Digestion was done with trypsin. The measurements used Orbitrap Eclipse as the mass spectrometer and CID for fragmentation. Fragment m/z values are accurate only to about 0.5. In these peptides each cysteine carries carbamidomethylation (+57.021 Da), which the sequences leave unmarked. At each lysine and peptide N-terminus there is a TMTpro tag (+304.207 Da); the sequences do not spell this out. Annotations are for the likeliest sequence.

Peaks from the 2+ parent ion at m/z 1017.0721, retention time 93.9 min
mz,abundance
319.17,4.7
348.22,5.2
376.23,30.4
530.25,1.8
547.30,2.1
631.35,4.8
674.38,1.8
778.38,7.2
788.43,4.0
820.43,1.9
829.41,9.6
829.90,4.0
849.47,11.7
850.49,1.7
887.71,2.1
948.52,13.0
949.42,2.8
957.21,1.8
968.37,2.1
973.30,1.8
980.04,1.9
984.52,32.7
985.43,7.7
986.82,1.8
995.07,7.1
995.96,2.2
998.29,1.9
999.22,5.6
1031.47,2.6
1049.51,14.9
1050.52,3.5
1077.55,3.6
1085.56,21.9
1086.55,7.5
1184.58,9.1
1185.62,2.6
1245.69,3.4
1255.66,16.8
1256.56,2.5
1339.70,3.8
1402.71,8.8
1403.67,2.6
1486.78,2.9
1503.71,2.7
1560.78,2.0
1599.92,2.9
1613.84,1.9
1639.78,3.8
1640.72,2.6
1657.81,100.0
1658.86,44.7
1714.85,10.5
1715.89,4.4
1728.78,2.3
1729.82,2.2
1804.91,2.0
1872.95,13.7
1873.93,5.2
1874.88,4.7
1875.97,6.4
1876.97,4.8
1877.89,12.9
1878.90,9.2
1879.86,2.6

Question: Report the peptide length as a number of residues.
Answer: 18 residues in total.

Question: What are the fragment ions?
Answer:
  319.17 y3
  547.30 y5
  788.43 y8
  984.52 y10
  1085.56 y11
  1184.58 y12
  1255.66 y13
  1402.71 y14
  1503.71 y15
  1560.78 y16
  1657.81 y17
  829.41 y17++
  376.23 b1
  631.35 b4
  778.38 b5
  849.47 b6
  948.52 b7
  1049.51 b8
  1245.69 b10
  1599.92 b14
  1714.85 b15
  1639.78 y17-H2O
  1031.47 b8-H2O
  348.22 a1
  850.49 b6 iso1
  949.42 b7 iso1
  985.43 y10 iso1
  1050.52 b8 iso1
  1086.55 y11 iso1
  1185.62 y12 iso1
  1256.56 y13 iso1
  1403.67 y14 iso1
  1640.72 y17-H2O iso1
  1658.86 y17 iso1
  1715.89 b15 iso1

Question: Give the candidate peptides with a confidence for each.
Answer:
#1 APGTFAVTPVGALLDSGR: 99%

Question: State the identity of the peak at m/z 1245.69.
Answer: m/z 1245.69 corresponds to b10, i.e. the first 10 residues (APGTFAVTPV), charge 1+.

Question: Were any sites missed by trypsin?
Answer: Zero.

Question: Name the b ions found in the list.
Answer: b1, b4, b5, b6, b7, b8, b10, b14 and b15.

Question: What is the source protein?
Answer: O-methyltransferase, family 2 (KY5_6801, A0A291QJB7), residues 76 to 93.